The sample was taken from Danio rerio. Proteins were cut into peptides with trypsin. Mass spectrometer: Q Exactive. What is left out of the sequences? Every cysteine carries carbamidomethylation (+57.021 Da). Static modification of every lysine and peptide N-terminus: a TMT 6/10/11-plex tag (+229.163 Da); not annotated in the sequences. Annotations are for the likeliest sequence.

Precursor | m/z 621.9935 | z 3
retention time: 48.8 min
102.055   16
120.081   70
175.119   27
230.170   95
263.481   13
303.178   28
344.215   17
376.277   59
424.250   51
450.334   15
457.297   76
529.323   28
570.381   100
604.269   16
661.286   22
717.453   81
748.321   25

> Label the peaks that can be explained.
immonium E 102.06, immonium F 120.08, y1 175.12, whole tag 230.17, y3 303.18, b1 344.22, b2 457.30, b3 570.38, y6 604.27, y7 661.29, b4 717.45, y8 748.32

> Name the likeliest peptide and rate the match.
NLLFVGSGVSGGEDGAR, probability 0.99

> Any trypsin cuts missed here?
None.

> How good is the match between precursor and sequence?
Theoretical m/z = 621.9969, thus error = -5.5 ppm.